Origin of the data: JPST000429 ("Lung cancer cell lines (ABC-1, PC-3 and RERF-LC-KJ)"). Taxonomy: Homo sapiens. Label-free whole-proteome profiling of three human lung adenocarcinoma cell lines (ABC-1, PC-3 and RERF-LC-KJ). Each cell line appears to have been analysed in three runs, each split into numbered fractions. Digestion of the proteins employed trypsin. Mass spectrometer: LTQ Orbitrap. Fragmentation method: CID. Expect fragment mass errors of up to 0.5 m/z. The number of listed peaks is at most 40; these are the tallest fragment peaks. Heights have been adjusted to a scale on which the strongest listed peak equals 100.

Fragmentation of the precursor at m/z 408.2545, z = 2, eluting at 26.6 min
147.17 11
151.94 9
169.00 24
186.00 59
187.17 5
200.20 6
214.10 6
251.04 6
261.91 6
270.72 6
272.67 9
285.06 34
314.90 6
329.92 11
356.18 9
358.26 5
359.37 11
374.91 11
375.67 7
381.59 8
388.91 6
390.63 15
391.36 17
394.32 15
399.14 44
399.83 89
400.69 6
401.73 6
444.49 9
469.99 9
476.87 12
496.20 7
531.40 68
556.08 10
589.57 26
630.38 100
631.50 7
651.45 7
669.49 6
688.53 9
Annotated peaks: 147.17 = y1 +K; 359.37 = y3 +VI; 531.40 = y5 +AT; 630.38 = y6 +V; 186.00 = b2 +GQ; 285.06 = b3 +V; 356.18 = b4 +A; 556.08 = b6 +TV; 669.49 = b7 +I; 169.00 = b2-NH3; 651.45 = b7-H2O; 399.14 = p-H2O++; 631.50 = y6 13C
Candidate sequences:
* GQVATVIK	0.99
Mods: none
Formula: C36H66N10O11
Precursor error: +3.9 ppm
Matched intensity: 54%
Protein's organism: Homo sapiens
Precursor neutral mass: 814.494 Da
Residues whose order the peaks leave open: G1-Q2